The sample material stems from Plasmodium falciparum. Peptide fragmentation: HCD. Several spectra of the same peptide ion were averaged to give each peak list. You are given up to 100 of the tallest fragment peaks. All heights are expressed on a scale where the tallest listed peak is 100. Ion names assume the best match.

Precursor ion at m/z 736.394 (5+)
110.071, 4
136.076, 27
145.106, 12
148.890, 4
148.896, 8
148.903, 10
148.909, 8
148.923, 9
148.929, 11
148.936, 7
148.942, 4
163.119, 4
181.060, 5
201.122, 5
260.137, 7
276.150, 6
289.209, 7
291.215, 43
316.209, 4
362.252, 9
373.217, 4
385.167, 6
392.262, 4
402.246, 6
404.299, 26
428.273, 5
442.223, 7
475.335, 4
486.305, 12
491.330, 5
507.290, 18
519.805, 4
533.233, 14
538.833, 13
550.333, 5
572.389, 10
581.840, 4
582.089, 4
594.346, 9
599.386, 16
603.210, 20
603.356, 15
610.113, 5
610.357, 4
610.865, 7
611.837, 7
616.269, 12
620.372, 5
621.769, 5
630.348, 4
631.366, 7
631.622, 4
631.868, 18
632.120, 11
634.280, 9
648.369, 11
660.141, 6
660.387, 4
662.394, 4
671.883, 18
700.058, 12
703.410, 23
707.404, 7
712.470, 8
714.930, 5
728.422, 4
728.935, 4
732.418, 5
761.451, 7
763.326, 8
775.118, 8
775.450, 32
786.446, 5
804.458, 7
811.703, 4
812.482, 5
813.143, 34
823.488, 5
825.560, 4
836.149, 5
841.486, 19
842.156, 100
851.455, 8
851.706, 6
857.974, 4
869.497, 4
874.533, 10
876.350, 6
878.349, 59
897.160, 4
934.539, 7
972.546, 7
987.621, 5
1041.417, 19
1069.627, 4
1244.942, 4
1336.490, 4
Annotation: 291.215 (y1+ +K(itraq4)), 507.290 (y3+ +SE), 703.410 (y5+ +PV), 804.458 (y6+ +T), 538.833 (y7++ +K(itraq4)), 603.356 (y8++ +E), 671.883 (y9++ +H), 728.422 (y10++ +L), 857.974 (y12++ +C(cam)V), 700.058 (y15+++ +NRL), 775.450 (y17+++ +IL), 813.143 (y18+++ +L), 842.156 (y19+++ +S), 972.546 (y22+++ +DYL), 276.150 (b1+ +(itraq4)-M), 533.233 (b3+ +PC(cam)), 634.280 (b4+ +T), 763.326 (b5+ +E), 878.349 (b6+ +D), 1041.417 (b7+ +Y), 402.246 (y2-H2O+), 786.446 (y6-H2O+), 594.346 (y8-H2O++), 616.269 (b4-H2O+), 201.122 (internal LS), 603.210 (internal PC(cam)TED), 110.071 (imm(H)), 136.076 (imm(Y)), 145.106 (cleaved tag), 728.935 (y10++ M+1)
Candidates: {"(itraq4)-MPC(cam)TEDYLSLILNRLC(cam)VLHEK(itraq4)TPVSEK(itraq4)": "firm, 99%"}
Chemical formula: C153[13C]9H269N40[15N]3O47S3
Cleavages seen: 19 of 26
Order not fixed by the main ion series: P2-C3, N13-L15, C16-V17, P23-V24, S25-E26